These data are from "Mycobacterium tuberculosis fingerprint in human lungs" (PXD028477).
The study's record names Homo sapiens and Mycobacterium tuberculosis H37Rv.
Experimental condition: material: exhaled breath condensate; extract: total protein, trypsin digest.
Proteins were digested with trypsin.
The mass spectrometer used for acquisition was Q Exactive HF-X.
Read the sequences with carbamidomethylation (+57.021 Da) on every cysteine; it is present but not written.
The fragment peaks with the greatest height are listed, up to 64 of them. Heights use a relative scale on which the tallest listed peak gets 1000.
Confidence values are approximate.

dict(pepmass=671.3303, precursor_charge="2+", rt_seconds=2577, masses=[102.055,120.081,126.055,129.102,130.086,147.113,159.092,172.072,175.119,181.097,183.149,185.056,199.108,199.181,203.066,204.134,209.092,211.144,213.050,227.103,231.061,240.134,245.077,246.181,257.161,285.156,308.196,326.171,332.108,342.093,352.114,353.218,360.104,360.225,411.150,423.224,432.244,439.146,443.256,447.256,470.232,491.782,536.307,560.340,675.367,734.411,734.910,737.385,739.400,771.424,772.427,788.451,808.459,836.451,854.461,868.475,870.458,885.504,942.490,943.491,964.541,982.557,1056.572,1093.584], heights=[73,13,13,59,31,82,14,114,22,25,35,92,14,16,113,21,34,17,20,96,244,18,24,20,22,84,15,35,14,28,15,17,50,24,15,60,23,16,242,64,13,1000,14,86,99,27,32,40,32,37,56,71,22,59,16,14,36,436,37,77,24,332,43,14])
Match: DDEPPLDLSNVK
ID confidence: 99%
Mods: none
Theoretical neutral mass: 1340.6460 Da
Mass error: +0.1 ppm
Explained intensity: 78%
Backbone bonds with an ion: 10 of 11
Species: Mycobacterium tuberculosis
Order not shown by the fragments: none
Fragment assignments: 102.055: E immonium, 129.102: y1-H2O, 130.086: y1-NH3, 147.113: y1, 183.149: internal PL-CO, 199.108: internal EP-CO, 203.066: a2, 209.092: internal EP-H2O, 211.144: internal PL, 213.050: b2-H2O, 227.103: internal EP, 231.061: b2, 245.077: internal DE, 246.181: y2, 308.196: internal PPL, 326.171: internal PLD, 332.108: a3, 342.093: b3-H2O, 360.104: b3, 360.225: y3, 423.224: internal PPLD, 439.146: b4-H2O, 443.256: y8^2, 447.256: y4, 491.782: y9^2, 536.307: internal PPLDL, 560.340: y5, 675.367: y6, 771.424: y7-NH3, 788.451: y7, 868.475: y8-NH3, 885.504: y8, 964.541: y9-H2O, 982.557: y9, 1093.584: y10-H2O